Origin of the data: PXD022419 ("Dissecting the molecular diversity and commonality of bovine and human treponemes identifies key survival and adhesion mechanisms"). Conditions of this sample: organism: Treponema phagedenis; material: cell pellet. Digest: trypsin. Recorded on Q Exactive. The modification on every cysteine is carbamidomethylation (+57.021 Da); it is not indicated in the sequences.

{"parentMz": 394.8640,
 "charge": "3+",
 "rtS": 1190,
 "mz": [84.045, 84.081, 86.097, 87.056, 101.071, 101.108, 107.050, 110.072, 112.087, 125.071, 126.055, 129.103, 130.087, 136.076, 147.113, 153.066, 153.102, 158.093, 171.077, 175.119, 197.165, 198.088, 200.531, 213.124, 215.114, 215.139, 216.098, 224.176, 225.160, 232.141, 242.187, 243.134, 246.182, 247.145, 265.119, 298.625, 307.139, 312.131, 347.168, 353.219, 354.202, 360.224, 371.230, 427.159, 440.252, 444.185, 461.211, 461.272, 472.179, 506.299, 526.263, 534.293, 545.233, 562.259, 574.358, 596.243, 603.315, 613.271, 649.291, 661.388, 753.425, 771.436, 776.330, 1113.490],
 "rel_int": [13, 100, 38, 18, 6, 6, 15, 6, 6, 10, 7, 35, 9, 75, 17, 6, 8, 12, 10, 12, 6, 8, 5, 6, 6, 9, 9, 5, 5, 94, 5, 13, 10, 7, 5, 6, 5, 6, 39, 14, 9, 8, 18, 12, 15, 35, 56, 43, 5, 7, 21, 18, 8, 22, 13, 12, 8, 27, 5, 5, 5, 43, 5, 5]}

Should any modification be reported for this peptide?
None to report.

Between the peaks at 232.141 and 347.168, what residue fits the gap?
Spacing 115.027 -> aspartate (D), residue mass 115.027.

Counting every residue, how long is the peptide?
Residues: 10.

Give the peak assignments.
175.119 y1; 232.141 y2; 347.168 y3; 461.211 y4; 562.259 y5; 649.291 y6; 242.187 b2; 371.230 b3; 534.293 b4; 158.093 y1-NH3; 215.114 y2-NH3; 444.185 y4-NH3; 545.233 y5-NH3; 224.176 b2-H2O; 225.160 b2-NH3; 353.219 b3-H2O; 354.202 b3-NH3; 603.315 b5-H2O; 101.108 a1; 506.299 a4; 215.139 internal LE-CO; 243.134 internal LE; 84.045 Imm-E-H2O; 84.081 Imm-K-NH3; 86.097 Imm-L/I; 87.056 Imm-N; 112.087 Imm-R-NH3; 136.076 Imm-Y

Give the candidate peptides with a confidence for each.
KLEYSTNDGR
ID confidence: 99%
Probably mixed in: QSLTNVK (2+), giving 147.113 y1; 216.098 b2; 246.182 y2; 360.224 y3; 461.272 y4; 574.358 y5; 661.388 y6